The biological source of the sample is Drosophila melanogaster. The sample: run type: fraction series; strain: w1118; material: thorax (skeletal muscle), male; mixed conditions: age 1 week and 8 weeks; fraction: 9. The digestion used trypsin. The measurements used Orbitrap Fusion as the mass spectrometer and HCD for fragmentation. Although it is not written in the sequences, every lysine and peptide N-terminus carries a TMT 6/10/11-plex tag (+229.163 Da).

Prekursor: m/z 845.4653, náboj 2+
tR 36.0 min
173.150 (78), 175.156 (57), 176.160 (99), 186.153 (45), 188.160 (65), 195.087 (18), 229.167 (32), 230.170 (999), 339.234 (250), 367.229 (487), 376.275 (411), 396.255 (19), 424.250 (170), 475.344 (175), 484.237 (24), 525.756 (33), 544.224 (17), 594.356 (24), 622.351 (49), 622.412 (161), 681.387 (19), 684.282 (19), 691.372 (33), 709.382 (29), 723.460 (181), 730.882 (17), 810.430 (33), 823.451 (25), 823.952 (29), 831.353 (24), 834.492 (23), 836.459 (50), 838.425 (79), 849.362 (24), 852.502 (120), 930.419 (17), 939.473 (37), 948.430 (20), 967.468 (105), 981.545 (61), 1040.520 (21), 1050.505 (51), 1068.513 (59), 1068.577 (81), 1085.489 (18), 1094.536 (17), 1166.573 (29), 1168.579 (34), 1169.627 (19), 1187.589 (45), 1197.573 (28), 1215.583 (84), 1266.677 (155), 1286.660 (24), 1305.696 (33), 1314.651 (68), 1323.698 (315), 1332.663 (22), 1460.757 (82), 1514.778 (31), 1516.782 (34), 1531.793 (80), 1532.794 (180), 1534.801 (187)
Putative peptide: HGPTSEETFVK [0.99]
Mods: only the fixed ones; Chemical formula: C70[13C]8H122N16[15N]2O23; Calculated monoisotopic mass: 1688.9139 Da; Mass error: +1.3 ppm; Bond coverage: 10 of 10; Stretches of unproven order: none
Annotation: {"tag ion": 230.170, "a1": 339.234, "b1": 367.229, "y1": 376.275, "a2": 396.255, "b2": 424.250, "y2": 475.344, "b7(2+)": 484.237, "b8-18(2+)": 525.756, "int. PTSEE": 544.224, "a4": 594.356, "b4": 622.351, "y3": 622.412, "a5": 681.387, "b5-18": 691.372, "b5": 709.382, "y4": 723.460, "a6": 810.430, "y5-18": 834.492, "p-18(2+)": 836.459, "b6": 838.425, "y5": 852.502, "a7": 939.473, "b7": 967.468, "y6": 981.545, "a8": 1040.520, "b8-18": 1050.505, "b8": 1068.513, "y7": 1068.577, "y8": 1169.627, "a9": 1187.589, "b9-18": 1197.573, "b9": 1215.583, "y9": 1266.677, "a10": 1286.660, "y10-18": 1305.696, "b10": 1314.651, "y10": 1323.698}